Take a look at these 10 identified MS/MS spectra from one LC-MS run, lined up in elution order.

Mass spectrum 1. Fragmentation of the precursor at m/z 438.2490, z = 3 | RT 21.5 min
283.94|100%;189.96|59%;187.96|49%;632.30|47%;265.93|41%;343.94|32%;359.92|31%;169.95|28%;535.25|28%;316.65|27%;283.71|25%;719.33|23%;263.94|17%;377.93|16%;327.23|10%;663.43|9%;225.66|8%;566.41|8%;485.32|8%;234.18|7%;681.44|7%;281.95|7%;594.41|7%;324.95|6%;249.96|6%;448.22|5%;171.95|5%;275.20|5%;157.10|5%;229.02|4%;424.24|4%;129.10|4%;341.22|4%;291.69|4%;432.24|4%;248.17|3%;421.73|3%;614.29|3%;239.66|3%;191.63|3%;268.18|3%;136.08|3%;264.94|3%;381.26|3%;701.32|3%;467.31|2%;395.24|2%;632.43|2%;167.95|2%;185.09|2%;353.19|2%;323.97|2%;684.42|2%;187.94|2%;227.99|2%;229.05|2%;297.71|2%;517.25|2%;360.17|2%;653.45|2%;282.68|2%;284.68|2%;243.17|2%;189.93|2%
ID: KRLPVSPSGRTD
How sure: probable
Calculated mass: 1311.7259 Da; Protein's organism: Homo sapiens; Order not shown by the fragments: K1-P4, G9-D12
Labelled peaks: 632.30 = y6+, 535.25 = y5+, 316.65 = y6++, 719.33 = y7+, 663.43 = b6-H2O+, 566.41 = a5+, 681.44 = b6+, 594.41 = b5+, 448.22 = y4+, 341.22 = b6++, 432.24 = parent-H2O+++, 248.17 = b4++, 614.29 = y6-H2O+, 239.66 = b4-NH3++, 268.18 = b2-NH3+, 381.26 = b3-NH3+, 701.32 = y7-H2O+, 297.71 = b5++, 360.17 = y7++

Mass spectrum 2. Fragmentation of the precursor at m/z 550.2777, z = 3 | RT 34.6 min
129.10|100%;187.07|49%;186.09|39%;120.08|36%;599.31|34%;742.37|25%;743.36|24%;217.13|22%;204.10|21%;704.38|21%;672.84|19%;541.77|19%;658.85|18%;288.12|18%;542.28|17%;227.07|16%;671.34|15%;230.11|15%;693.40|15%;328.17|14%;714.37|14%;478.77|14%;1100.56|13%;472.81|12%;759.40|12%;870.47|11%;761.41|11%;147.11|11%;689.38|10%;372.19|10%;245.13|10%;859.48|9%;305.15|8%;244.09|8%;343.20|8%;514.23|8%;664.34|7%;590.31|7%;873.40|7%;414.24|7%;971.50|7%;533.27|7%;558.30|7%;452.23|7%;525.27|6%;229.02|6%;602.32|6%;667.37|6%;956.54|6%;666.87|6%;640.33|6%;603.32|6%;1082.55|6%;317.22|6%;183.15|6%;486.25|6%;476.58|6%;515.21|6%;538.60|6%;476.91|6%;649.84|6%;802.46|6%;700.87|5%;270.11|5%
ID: KVDAQEAKTEPFTQG
How sure: secure
Calculated mass: 1647.8104 Da; Protein's organism: Homo sapiens; Order not shown by the fragments: K1-D3, Q14-G15
Labelled peaks: 187.07 = y2-NH3+, 186.09 = y2-H2O+, 120.08 = imm. F, 599.31 = b11++, 742.37 = b7+, 217.13 = int(PF-CO), 204.10 = y2+, 672.84 = b12++, 541.77 = b10-H2O++, 288.12 = y3-NH3+, 542.28 = b5+, 671.34 = b6+, 230.11 = int(TQ), 714.37 = b13-H2O++, 1100.56 = b10+, 870.47 = b8+, 245.13 = int(PF), 305.15 = y3+, 343.20 = b3+, 664.34 = b12-NH3++, 590.31 = b11-H2O++, 414.24 = b4+, 971.50 = b9+, 525.27 = b5-NH3+, 1082.55 = b10-H2O+, 486.25 = b9++
Probable co-eluting peptide: KIKGEHPGLSIGDVAK (3+, m/z 550.32): 147.11 = y1+, 317.22 = y3+, 689.38 = y7+, 693.40 = b6+, 802.46 = y8+, 956.54 = y10+

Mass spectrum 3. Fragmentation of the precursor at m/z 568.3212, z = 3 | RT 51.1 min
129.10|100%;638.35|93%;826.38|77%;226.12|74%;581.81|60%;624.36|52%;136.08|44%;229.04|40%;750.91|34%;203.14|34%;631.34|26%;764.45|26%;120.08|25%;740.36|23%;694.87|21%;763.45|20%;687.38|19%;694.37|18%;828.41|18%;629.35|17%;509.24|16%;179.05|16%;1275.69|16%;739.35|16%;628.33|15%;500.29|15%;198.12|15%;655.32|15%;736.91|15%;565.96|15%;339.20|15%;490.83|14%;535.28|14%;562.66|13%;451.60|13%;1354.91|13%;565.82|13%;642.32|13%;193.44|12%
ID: KKQSGGKVADYIPQLA
How sure: probable
Calculated mass: 1701.9414 Da; Protein's organism: Homo sapiens; Order not shown by the fragments: Q3-Y11, P13-Q14, L15-A16
Labelled peaks: 129.10 = b2++, 638.35 = b12++, 581.81 = b11++, 136.08 = imm. Y, 750.91 = b14++, 203.14 = y2+, 629.35 = b12-H2O++, 1275.69 = b12+

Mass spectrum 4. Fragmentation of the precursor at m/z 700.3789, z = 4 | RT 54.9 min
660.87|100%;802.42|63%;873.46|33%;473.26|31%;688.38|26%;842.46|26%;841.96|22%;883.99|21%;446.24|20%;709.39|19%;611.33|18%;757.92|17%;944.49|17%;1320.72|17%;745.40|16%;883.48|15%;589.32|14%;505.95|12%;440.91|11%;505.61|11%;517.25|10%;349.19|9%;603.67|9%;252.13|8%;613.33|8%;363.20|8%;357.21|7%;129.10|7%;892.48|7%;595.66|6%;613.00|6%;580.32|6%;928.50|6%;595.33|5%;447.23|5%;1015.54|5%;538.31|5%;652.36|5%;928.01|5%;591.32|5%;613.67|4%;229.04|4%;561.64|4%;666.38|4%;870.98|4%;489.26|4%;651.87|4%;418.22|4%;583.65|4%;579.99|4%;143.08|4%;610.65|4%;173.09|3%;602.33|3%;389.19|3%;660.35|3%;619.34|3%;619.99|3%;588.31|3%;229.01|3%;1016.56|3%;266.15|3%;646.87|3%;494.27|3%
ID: KPQLAQKPSQDVPPPATAAAGGPPHPQL
How sure: secure
Calculated mass: 2797.4875 Da; Protein's organism: Homo sapiens; Order not shown by the fragments: K1-Q6, K7-D11, P15-A16, P26-L28
Labelled peaks: 660.87 = b12++, 802.42 = y8+, 873.46 = y9+, 473.26 = b13+++, 688.38 = y6+, 842.46 = b16++ isotope, 841.96 = b16++, 883.99 = b17-H2O++ isotope, 709.39 = b13++, 611.33 = b11++, 757.92 = b14++, 944.49 = y10+, 1320.72 = b12+, 745.40 = y7+, 883.48 = b17-H2O++, 505.95 = b14+++ isotope, 440.91 = b12+++, 505.61 = b14+++, 252.13 = int(GPP), 363.20 = int(PPPA), 357.21 = y3+, 892.48 = b17++, 595.66 = b17+++ isotope, 928.50 = b18++ isotope, 595.33 = b17+++, 652.36 = b12-NH3++, 928.01 = b18++, 591.32 = y5+, 561.64 = b16+++, 666.38 = b6+, 651.87 = b12-H2O++, 143.08 = int(AA), 173.09 = int(AT), 602.33 = b11-H2O++, 389.19 = int(GPPH), 266.15 = int(PPA), 494.27 = y4+

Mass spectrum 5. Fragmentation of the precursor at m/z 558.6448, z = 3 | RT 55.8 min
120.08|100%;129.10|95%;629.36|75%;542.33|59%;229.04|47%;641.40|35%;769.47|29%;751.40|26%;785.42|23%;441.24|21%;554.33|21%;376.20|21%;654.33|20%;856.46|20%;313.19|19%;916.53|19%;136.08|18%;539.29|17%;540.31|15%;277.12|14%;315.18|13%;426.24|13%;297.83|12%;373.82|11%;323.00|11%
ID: KTVNVVQFEPSKGAIG
How sure: probable
Calculated mass: 1672.9148 Da; Protein's organism: Homo sapiens; Order not shown by the fragments: K1-V5, Q7-F8, P10-G16
Labelled peaks: 120.08 = imm. F, 629.36 = y7+, 542.33 = b5+, 641.40 = b6+, 441.24 = int(NVVQ), 554.33 = int(PSKGAI), 313.19 = int(VNV), 916.53 = b8+, 277.12 = int(FE), 315.18 = y7++, 426.24 = b4-NH3+

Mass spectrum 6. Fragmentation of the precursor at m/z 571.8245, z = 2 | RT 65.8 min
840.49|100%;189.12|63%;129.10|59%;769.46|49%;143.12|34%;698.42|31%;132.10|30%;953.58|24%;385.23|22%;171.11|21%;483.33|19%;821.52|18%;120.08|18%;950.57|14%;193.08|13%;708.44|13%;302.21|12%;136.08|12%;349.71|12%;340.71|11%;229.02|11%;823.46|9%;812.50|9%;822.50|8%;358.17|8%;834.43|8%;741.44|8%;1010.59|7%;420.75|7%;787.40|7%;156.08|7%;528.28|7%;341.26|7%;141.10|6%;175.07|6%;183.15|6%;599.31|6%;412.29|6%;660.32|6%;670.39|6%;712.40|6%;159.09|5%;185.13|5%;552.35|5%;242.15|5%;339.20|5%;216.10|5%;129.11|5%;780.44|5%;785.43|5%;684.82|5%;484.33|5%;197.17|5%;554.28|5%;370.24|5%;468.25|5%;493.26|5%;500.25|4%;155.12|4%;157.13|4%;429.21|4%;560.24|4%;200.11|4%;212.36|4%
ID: KLQLPAGLESS
How sure: probable
Calculated mass: 1141.6343 Da; Protein's organism: Homo sapiens; Order not shown by the fragments: K1-Q3, P5-G7
Labelled peaks: 483.33 = b4+, 821.52 = b8+, 950.57 = b9+, 193.08 = y2+, 708.44 = b7+, 175.07 = y2-H2O+, 660.32 = y7+, 370.24 = b3+
Probable co-eluting peptide: KLVAASQAALGL (2+, m/z 571.35): 132.10 = y1+, 189.12 = y2+, 302.21 = y3+, 341.26 = b3+, 412.29 = b4+, 698.42 = b7+, 769.46 = b8+, 840.49 = b9+, 953.58 = b10+

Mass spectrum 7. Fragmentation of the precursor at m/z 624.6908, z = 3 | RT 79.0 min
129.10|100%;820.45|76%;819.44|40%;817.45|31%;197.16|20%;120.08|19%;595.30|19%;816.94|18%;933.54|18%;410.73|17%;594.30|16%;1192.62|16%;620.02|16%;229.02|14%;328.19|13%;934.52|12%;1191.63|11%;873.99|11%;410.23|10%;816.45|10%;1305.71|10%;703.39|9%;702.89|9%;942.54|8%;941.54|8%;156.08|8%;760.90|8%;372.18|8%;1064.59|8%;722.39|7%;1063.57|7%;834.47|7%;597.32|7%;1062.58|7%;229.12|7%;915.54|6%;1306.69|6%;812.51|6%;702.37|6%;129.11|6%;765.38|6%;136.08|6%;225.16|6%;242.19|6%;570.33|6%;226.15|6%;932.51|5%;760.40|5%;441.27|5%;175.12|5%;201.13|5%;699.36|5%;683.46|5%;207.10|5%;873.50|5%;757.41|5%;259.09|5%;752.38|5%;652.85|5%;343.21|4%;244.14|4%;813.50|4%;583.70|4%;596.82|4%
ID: KILDVLEEIPKNAAYR
How sure: probable
Calculated mass: 1871.0516 Da; Protein's organism: Homo sapiens; Order not shown by the fragments: K1-I2, L3-E8, N12-Y15
Labelled peaks: 819.44 = y7+, 594.30 = y5+, 410.23 = y7++, 722.39 = y6+, 129.11 = imm. R, 136.08 = imm. Y, 225.16 = b2-NH3+, 242.19 = b2+, 932.51 = y8+, 175.12 = y1+

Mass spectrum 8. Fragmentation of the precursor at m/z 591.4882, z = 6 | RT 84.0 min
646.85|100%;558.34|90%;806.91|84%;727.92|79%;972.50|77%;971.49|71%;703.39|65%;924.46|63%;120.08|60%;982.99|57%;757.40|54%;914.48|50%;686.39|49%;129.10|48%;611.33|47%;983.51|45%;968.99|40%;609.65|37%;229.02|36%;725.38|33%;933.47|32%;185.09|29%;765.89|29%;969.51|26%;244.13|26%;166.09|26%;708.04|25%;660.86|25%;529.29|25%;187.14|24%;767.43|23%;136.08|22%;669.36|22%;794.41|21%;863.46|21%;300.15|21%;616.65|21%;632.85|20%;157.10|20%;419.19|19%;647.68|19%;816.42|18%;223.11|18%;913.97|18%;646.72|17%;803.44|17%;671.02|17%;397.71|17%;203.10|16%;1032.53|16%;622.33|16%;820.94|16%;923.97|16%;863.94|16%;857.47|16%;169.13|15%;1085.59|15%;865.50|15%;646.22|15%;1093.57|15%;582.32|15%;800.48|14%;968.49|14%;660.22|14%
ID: KPVTGNLRPEEALQALTIYEGKFGRLKDDRE
How sure: probable
Calculated mass: 3542.8845 Da; Protein's organism: Homo sapiens; Order not shown by the fragments: K1-E11, A15-L16, G21-D28, D29-E31
Labelled peaks: 646.85 = b12++, 806.91 = y13++, 972.50 = y8-NH3+ isotope, 971.49 = y8-NH3+, 703.39 = b13++, 120.08 = imm. F, 914.48 = y7-NH3+, 611.33 = b11++, 609.65 = y15+++, 725.38 = y12++, 660.86 = y11++, 767.43 = b14++, 136.08 = imm. Y, 794.41 = b15-NH3++, 863.46 = y14++, 419.19 = y3+, 913.97 = y15++, 671.02 = y17+++

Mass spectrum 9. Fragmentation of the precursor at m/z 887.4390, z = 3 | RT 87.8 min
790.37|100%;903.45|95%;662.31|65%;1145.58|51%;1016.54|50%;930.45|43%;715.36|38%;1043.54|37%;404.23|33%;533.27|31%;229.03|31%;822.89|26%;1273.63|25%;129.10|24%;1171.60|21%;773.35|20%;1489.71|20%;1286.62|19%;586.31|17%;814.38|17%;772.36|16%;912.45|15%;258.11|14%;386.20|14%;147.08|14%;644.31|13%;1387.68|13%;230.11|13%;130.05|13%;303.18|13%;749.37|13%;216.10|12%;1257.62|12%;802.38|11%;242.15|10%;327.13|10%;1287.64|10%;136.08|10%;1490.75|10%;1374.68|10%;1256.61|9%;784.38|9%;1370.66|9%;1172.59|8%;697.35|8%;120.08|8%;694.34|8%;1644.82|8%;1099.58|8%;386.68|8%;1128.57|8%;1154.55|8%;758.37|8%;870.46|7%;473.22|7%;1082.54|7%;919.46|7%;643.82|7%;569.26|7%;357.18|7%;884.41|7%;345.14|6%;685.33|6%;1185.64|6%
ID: KDAASLESQLQDTQELLQEETRQ
How sure: secure
Calculated mass: 2659.2937 Da; Protein's organism: Homo sapiens; Order not shown by the fragments: K1-A4, S5-L6
Labelled peaks: 790.37 = y6+, 903.45 = y7+, 662.31 = y5+, 1145.58 = y9+, 1016.54 = y8+, 930.45 = b9+, 715.36 = b7+, 1043.54 = b10+, 404.23 = y3+, 533.27 = y4+, 822.89 = b15++, 1273.63 = y10+, 1171.60 = b11+, 773.35 = y6-NH3+, 1489.71 = y12+, 1286.62 = b12+, 586.31 = b6+, 814.38 = b15-NH3++, 772.36 = y6-H2O+, 912.45 = b9-H2O+, 258.11 = int(QE), 386.20 = b4+, 147.08 = y1+, 644.31 = y5-H2O+, 1387.68 = b13+, 230.11 = int(TQ), 130.05 = y1-NH3+, 303.18 = y2+, 749.37 = b14-H2O++, 216.10 = int(SQ), 1257.62 = b22++, 802.38 = b8+, 242.15 = int(QL), 327.13 = int(ESQ-H2O), 1374.68 = y11+, 1256.61 = y10-NH3+, 784.38 = b8-H2O+, 1370.66 = b13-NH3+, 697.35 = b7-H2O+, 694.34 = b13++, 386.68 = y6-H2O++, 1128.57 = y9-NH3+, 1154.55 = b11-NH3+, 758.37 = b14++, 643.82 = b12++, 357.18 = int(LQD), 345.14 = int(ESQ), 685.33 = b13-H2O++

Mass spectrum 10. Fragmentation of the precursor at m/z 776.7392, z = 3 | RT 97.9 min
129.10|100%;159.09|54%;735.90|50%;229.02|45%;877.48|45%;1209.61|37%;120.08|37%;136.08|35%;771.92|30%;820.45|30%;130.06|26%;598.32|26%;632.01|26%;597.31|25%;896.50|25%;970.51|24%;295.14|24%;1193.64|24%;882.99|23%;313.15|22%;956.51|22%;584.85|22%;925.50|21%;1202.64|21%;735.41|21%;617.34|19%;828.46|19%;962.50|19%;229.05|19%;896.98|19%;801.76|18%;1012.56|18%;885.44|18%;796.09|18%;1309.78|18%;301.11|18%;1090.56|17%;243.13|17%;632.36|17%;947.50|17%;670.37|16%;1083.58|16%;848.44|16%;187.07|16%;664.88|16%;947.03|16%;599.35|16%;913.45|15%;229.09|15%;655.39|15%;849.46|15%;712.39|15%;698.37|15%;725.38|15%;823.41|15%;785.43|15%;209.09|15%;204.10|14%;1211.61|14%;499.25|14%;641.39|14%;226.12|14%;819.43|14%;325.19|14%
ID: KLLGEEKVDAILC[Carbamidomethyl]VAGGWAGGNA
How sure: probable
Calculated mass: 2327.1944 Da; Protein's organism: Homo sapiens; Order not shown by the fragments: K1-E6, K7-D9, A10-L12, V14-A15, A19-G21, N22-A23
Labelled peaks: 159.09 = imm. W, 877.48 = b17++, 820.45 = b15++, 970.51 = b18++, 735.41 = b13++, 1012.56 = b9+, 885.44 = y18-H2O++, 1309.78 = b12+, 301.11 = y4-NH3+, 670.37 = b6+, 187.07 = y2-NH3+, 229.09 = int(GGN), 655.39 = b12++, 204.10 = y2+

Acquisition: The analysed material came from Homo sapiens. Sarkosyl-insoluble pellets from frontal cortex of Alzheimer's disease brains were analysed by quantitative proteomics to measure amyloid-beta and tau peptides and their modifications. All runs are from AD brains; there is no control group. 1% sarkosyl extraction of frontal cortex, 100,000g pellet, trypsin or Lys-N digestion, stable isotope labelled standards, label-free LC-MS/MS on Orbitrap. Recorded for this sample: material: frontal cortex; clinical group: Alzheimer's disease. Protein cleavage by Lys-N. Data were collected with HCD fragmentation on Orbitrap Eclipse.